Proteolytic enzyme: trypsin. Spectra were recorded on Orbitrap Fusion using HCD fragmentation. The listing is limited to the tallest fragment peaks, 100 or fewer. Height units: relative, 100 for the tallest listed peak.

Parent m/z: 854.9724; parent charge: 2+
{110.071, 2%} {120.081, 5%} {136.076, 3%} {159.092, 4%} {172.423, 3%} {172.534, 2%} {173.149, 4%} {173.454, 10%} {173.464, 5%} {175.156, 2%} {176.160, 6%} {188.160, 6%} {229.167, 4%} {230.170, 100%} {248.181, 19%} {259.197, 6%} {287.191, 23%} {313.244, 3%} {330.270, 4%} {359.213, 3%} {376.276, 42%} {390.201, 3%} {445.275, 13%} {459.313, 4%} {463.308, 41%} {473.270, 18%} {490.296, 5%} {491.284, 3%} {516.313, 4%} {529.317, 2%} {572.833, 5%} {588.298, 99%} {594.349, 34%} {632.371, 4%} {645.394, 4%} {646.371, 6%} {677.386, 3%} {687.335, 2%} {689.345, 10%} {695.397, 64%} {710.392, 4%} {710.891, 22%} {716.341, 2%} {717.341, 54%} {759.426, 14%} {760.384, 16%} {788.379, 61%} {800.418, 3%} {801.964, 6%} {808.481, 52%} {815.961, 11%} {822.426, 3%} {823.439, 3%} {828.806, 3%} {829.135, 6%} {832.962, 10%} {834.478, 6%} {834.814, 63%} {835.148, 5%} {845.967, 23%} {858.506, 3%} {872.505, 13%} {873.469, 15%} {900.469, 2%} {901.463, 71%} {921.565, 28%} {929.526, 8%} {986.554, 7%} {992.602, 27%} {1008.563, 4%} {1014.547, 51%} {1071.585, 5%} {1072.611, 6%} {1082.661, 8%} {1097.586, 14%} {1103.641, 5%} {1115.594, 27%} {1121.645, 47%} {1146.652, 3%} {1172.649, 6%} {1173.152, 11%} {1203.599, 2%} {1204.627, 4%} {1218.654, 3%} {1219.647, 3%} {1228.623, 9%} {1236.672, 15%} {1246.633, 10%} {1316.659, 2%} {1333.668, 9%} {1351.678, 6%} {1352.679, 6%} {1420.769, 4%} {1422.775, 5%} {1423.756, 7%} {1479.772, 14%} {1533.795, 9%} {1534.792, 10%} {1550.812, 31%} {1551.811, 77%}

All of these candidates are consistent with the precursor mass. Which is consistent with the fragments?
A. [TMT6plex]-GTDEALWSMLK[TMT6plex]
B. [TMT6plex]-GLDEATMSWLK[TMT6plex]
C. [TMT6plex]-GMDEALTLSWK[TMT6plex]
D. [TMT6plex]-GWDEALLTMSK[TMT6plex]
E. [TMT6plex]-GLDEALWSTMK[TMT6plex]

Answer: D
b and y ions with a match: 4 for A, 4 for B, 5 for C, 19 for D and 6 for E.

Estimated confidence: confident
Ions assigned:
376.276 → y1
463.308 → y2
594.349 → y3
695.397 → y4
808.481 → y5
921.565 → y6
992.602 → y7
1121.645 → y8
1236.672 → y9
287.191 → b1
473.270 → b2
588.298 → b3
717.341 → b4
788.379 → b5
901.463 → b6
1014.547 → b7
1115.594 → b8
1246.633 → b9
1333.668 → b10
677.386 → y4-H2O
1103.641 → y8-H2O
1218.654 → y9-H2O
1219.647 → y9-NH3
1097.586 → b8-H2O
1228.623 → b9-H2O
259.197 → a1
445.275 → a2
689.345 → a4
760.384 → a5
873.469 → a6
986.554 → a7
845.967 → precursor-H2O²⁺
159.092 → imm(W)
230.170 → cleaved tag